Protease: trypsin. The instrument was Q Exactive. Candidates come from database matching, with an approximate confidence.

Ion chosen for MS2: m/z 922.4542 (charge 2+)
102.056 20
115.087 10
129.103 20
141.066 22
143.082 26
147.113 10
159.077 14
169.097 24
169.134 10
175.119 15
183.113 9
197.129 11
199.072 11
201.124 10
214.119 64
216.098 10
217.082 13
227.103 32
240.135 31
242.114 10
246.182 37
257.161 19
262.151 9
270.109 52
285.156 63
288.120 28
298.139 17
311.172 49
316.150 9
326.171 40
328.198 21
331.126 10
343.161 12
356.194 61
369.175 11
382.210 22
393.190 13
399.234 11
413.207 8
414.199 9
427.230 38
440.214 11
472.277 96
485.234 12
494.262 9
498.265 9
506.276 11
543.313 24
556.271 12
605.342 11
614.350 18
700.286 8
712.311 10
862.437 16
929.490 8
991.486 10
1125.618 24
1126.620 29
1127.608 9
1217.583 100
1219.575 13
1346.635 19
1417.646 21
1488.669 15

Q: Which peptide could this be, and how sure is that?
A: AAAAAAAEPEEQEVIMSR
Estimated probability: 90%
Alternatives: none close

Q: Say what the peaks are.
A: 102.06 -> E immonium, 115.09 -> a2, 143.08 -> b2, 175.12 -> y1, 214.12 -> b3, 257.16 -> a4, 262.15 -> y2, 285.16 -> b4, 298.14 -> int(AEP), 328.20 -> a5, 343.16 -> int(AAAE), 356.19 -> b5, 369.18 -> int(AAEP), 393.19 -> y3, 399.23 -> a6, 427.23 -> b6, 498.27 -> b7, 506.28 -> y4, 605.34 -> y5, 712.31 -> int(PEEQEV), 862.44 -> y7, 991.49 -> y8, 1217.58 -> y10, 1346.64 -> y11, 1417.65 -> y12

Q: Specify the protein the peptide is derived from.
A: Small ribosomal subunit protein uS10m (mrp-10, Q7RYL4), residues 71 to 88.

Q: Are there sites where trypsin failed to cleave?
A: No, none.

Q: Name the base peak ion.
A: The signal at m/z 1217.583 is annotated y10: the last 10 residues (PEEQEVIMSR), charge 1+.